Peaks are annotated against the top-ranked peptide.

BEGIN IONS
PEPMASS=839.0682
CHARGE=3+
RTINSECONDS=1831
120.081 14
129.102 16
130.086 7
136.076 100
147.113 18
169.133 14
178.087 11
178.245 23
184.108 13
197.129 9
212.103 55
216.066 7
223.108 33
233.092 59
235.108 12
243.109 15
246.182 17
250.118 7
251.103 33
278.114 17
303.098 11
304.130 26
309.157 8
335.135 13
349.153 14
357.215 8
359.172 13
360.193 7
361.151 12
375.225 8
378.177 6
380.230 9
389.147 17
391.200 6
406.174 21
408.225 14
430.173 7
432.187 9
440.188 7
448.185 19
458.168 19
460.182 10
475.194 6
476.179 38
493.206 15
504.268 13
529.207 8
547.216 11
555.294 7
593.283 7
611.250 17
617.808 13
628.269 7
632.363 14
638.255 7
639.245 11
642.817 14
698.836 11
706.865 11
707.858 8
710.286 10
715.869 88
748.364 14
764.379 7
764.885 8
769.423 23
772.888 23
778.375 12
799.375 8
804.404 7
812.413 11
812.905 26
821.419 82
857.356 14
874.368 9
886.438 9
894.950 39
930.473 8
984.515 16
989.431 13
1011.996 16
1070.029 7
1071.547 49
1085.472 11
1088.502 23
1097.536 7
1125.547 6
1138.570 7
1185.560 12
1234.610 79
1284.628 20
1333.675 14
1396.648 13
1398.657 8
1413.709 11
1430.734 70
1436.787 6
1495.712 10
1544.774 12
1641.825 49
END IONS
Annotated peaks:
147.11 y(1)
246.18 y(2)
375.23 y(3)
504.27 y(4)
632.36 y(5)
769.42 y(6)
984.52 y(8)
1071.55 y(9)
1234.61 y(10)
617.81 y(10)²⁺
1333.68 y(11)
1430.73 y(12)
715.87 y(12)²⁺
1544.77 y(13)
772.89 y(13)²⁺
1641.83 y(14)
821.42 y(14)²⁺
894.95 y(15)²⁺
930.47 y(16)²⁺
1012.00 y(17)²⁺
1097.54 y(19)²⁺
251.10 b(2)
493.21 b(5)
874.37 b(8)
1085.47 b(10)
129.10 y(1)-H2O
130.09 y(1)-NH3
357.22 y(3)-H2O
1413.71 y(12)-NH3
706.87 y(12)-H2O²⁺
764.38 y(13)-NH3²⁺
812.41 y(14)-H2O²⁺
812.91 y(14)-NH3²⁺
886.44 y(15)-NH3²⁺
233.09 b(2)-H2O
304.13 b(3)-H2O
361.15 b(4)-H2O
475.19 b(5)-H2O
476.18 b(5)-NH3
638.26 b(6)-H2O
639.25 b(6)-NH3
710.29 b(7)-NH3
857.36 b(8)-NH3
223.11 a(2)
169.13 int. PV-CO
184.11 int. PN-CO
197.13 int. PV
212.10 int. PN
235.11 int. YA
243.11 int. AGN
250.12 int. NY-CO
278.11 int. NY
309.16 int. PNP
335.14 int. GNY
349.15 int. NYA
359.17 int. FPN
360.19 int. PVY
406.17 int. AGNY
408.23 int. PNPV
440.19 int. STNH
120.08 immonium F
136.08 immonium Y
764.89 y(13)-NH3²⁺ 13C
Ranking: {"YSAGNYAFPNPVYSTNHKEEVK": "99%"}
Chemical formula: C114H163N29O36 | Mass error: +0.5 ppm | Share of listed intensity explained: 77% | Bond coverage: 18 of 21 | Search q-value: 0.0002 | Stretches of unproven order: Y1-S2, G4-N5, T15-N16

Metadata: Taxonomy: Prevotella intermedia ATCC 25611 = DSM 20706. Sample details: strain: ATCC 25611. Digestion was done with trypsin. Measurements were performed with Orbitrap Fusion Lumos as the instrument.